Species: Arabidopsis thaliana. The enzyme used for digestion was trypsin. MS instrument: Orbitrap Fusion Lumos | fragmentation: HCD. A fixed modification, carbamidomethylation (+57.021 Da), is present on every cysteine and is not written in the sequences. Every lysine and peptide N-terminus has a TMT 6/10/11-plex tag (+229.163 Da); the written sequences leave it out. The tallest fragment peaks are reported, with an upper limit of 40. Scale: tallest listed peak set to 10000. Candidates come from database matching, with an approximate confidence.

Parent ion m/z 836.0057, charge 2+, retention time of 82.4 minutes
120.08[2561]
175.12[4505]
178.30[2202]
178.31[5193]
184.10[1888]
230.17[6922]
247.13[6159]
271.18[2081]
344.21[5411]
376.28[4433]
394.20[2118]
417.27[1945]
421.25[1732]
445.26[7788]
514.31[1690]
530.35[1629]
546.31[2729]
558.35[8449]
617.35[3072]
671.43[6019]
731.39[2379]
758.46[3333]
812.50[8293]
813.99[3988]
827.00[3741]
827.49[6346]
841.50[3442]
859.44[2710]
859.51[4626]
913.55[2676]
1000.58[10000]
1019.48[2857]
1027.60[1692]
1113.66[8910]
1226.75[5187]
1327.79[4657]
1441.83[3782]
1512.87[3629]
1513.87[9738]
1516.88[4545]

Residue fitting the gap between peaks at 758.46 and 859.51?
Observed difference: 101.05. Matching residue: threonine (T). Residue mass: 101.05.

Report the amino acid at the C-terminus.
It is arginine (R).

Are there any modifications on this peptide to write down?
No, nothing to report.

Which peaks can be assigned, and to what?
175.12 -> y1 +R, 812.50 -> y8, 913.55 -> y9 +T, 1000.58 -> y10 +S, 1113.66 -> y11 +L, 1226.75 -> y12 +L, 1327.79 -> y13 +T, 344.21 -> b1 +N, 445.26 -> b2 +T, 558.35 -> b3 +L, 671.43 -> b4 +L, 758.46 -> b5 +S, 859.51 -> b6 +T, 1027.60 -> b8 +PA, 271.18 -> y2-17, 841.50 -> b6-18, 417.27 -> a2, 530.35 -> a3, 827.00 -> precursor-18^2, 827.49 -> precursor-17^2, 230.17 -> intact tag

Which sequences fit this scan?
NTLLSTPAVSAVIR
Estimated confidence: 0.99
Next best: none found

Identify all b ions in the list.
b1, b2, b3, b4, b5, b6 and b8.

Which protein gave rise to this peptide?
Probable phosphoglucomutase, cytoplasmic 1 (At1g23190, O49299), residues 91 to 104 (shared; other genes: 4).